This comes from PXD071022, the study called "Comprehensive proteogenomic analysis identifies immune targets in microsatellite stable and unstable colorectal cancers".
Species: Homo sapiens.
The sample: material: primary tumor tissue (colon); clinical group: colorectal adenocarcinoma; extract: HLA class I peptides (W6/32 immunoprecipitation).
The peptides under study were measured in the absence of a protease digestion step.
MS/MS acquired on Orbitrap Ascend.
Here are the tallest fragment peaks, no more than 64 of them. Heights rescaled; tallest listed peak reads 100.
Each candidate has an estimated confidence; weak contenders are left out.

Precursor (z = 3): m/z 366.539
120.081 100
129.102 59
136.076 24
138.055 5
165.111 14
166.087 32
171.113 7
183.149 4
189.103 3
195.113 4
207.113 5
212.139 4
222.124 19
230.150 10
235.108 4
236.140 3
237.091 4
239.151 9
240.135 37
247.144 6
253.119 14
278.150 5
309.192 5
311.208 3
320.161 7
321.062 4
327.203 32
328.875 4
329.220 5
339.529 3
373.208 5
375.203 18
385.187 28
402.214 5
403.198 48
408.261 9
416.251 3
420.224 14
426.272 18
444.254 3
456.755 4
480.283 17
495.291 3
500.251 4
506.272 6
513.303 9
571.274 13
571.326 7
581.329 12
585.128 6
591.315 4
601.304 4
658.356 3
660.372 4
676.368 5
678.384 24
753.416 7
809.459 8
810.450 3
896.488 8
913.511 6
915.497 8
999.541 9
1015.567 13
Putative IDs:
  QKYPTKVSF, 99%
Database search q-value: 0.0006 | From protein: InaD-like protein (PATJ, Q8NI35) | Protein's organism: Homo sapiens | Precursor neutral mass: 1096.595 Da | Residues whose order the peaks leave open: Q1-Y3, K6-V7
Fragment ions:
y1: 166.087
y2: 253.119
y4: 480.283
y5: 581.329
y6: 678.384
b3: 420.224
y2-18: 235.108
y6-18: 660.372
b2-18: 239.151
b2-17: 240.135
b2-18^2: 120.081
b3-18: 402.214
b3-17: 403.198
b4-17: 500.251
b5-17: 601.304
b8-17: 915.497
int TK-18: 212.139
int TK: 230.150
int PTK-18: 309.192
int TKV-18: 311.208
int PTK: 327.203
int TKV: 329.220
int TKVS: 416.251
int PTKV: 426.272
int PTKVS: 513.303
immonium Y: 136.076